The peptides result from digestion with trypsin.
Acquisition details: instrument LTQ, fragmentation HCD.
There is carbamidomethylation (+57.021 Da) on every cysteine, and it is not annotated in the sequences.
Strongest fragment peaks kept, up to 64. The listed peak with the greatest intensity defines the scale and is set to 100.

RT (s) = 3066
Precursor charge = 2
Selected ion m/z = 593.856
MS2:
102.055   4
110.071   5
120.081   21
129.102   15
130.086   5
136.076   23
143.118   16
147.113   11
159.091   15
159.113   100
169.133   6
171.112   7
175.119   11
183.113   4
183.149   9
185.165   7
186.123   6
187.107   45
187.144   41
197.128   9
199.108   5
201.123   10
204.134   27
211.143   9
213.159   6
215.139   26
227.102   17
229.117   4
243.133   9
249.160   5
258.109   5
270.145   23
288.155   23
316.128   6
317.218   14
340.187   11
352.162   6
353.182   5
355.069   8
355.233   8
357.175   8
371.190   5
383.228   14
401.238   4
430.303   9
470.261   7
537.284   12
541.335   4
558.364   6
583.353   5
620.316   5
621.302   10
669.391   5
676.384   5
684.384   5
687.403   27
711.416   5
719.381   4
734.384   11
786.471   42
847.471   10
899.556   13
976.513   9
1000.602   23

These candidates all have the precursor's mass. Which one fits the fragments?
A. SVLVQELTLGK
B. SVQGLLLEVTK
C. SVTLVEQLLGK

It is C, SVTLVEQLLGK.

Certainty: 99%
Fragment assignments: a2+ 159.113; b2+ 187.107; y7+ 786.471; int. TL-CO 187.144; y2+ 204.134; y6+ 687.403; int. TL 215.139; y9+ 1000.602; b3+ 288.155; b3-H2O+ 270.145; int. LG-CO 143.118; y1-H2O+ 129.102; y3+ 317.218; b4-H2O+ 383.228; y8+ 899.556; y1+ 147.113; int. VT 201.123; int. TL-H2O 197.128; y4+ 430.303; int. VEQ 357.175; int. QLL 355.233; int. LVEQ 470.261; int. LV-CO 185.165; int. LG 171.112; y5+ 558.364; y2-H2O+ 186.123; int. LV 213.159; int. EQL 371.190; y1-NH3+ 130.086; int. EQ 258.109; y6-H2O+ 669.391; int. EQL-H2O 353.182; int. VT-H2O 183.113; imm E 102.055; b4+ 401.238; int. VE 229.117; y5-NH3+ 541.335